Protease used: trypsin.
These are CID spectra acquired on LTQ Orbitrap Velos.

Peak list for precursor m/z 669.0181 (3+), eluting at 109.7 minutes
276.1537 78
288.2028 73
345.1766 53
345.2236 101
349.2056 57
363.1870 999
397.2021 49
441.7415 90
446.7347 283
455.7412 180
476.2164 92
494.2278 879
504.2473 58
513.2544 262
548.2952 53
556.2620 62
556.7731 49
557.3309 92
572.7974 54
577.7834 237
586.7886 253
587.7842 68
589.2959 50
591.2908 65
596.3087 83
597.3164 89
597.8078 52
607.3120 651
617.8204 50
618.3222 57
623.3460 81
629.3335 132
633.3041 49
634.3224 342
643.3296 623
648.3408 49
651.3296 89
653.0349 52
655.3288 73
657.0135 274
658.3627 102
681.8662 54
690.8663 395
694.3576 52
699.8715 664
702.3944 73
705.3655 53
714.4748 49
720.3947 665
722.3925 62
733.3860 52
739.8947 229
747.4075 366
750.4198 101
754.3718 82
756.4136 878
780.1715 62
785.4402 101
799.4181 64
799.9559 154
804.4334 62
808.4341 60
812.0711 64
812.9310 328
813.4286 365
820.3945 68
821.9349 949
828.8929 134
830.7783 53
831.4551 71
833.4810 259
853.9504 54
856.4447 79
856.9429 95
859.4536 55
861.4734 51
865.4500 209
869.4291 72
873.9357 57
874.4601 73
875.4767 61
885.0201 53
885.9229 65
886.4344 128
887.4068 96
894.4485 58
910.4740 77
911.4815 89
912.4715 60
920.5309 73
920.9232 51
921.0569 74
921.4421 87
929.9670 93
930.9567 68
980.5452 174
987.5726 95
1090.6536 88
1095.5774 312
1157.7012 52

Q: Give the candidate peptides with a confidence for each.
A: N[Deamidated]GRGPLGTGVDFILLMSEK
ID confidence: 0.95
Next best: none close

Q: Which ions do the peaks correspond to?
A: y2 (276.1537), y3 (363.1870), y4 (494.2278), y5 (607.3120), y6 (720.3947), y7 (833.4810), y8 (980.5452), y9 (1095.5774), y9(2+) (548.2952), y13(2+) (705.3655), b6 (596.3087), b10 (910.4740), b10(2+) (455.7412), b11(2+) (513.2544), b12(2+) (586.7886), b13(2+) (643.3296), b14(2+) (699.8715), b15(2+) (756.4136), b16(2+) (821.9349), b17(2+) (865.4500), b18(2+) (929.9670), y3-H2O (345.1766), y4-H2O (476.2164), y5-H2O (589.2959), y11-NH3(2+) (617.8204), b9-H2O(2+) (397.2021), b10-H2O(2+) (446.7347), b11-H2O(2+) (504.2473), b12-H2O(2+) (577.7834), b13-H2O(2+) (634.3224), b14-H2O(2+) (690.8663), b15-H2O(2+) (747.4075), b16-H2O(2+) (812.9310), b16-NH3(2+) (813.4286), b17-H2O(2+) (856.4447), b17-NH3(2+) (856.9429), y11-NH3(2+) M+1 (618.3222), b10 M+1 (911.4815)

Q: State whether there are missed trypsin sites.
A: The sequence shows 1: after R3.

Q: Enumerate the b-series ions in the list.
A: b6, b10, b11, b12, b13, b14, b15, b16, b17 and b18.